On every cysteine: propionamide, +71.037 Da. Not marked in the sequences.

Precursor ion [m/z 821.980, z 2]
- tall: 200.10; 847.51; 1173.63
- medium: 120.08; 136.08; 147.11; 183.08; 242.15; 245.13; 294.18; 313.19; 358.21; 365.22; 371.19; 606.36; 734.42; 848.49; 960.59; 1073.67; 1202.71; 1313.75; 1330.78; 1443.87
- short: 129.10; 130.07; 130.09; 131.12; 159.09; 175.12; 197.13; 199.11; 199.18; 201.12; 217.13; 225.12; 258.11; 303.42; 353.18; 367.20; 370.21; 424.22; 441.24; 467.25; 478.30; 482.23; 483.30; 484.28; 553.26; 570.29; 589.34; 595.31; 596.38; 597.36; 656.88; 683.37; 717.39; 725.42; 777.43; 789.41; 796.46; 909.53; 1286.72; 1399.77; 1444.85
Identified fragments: 120.08 (immonium F) | 129.10 (y1-H2O) | 130.09 (y1-NH3) | 147.11 (y1) | 183.08 (b2-NH3) | 200.10 (b2) | 242.15 (internal-QL) | 258.11 (internal-QE) | 294.18 (y2) | 313.19 (b3) | 353.18 (internal-LQE-H2O) | 365.22 (y3) | 370.21 (internal-QLQ) | 371.19 (internal-LQE) | 424.22 (b4-NH3) | 441.24 (b4) | 478.30 (y4) | 483.30 (internal-LLQQ) | 484.28 (internal-LQEL) | 553.26 (b5-NH3) | 570.29 (b5) | 589.34 (y5-NH3) | 606.36 (y5) | 656.88 (y11-H2O 2+) | 683.37 (b6) | 717.39 (y6-NH3) | 734.42 (y6) | 796.46 (b7) | 847.51 (y7) | 960.59 (y8) | 1073.67 (y9) | 1202.71 (y10) | 1313.75 (y11-NH3) | 1330.78 (y11) | 1443.87 (y12)
Likeliest peptide: AQLQELLLQQIAFK (prob. 99%)
PTMs: none | Formula: C76H127N19O21 | Calculated mass: 1641.9454 Da | Explained intensity: 70% | Bond coverage: 12 of 13 | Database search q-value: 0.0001 | Source protein: Transcription factor Dp-2 (TFDP2, Q14188) | Organism: Homo sapiens

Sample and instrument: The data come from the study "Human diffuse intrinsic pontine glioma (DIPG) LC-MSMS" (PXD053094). In terms of species, the sample is from Homo sapiens. Recorded for this sample: material: anti-Flag immunoprecipitate from whole-cell lysate; extract: Flag affinity pull-down, SDS-PAGE gel bands. Enzyme: trypsin. Instrument: Q Exactive HF, HCD.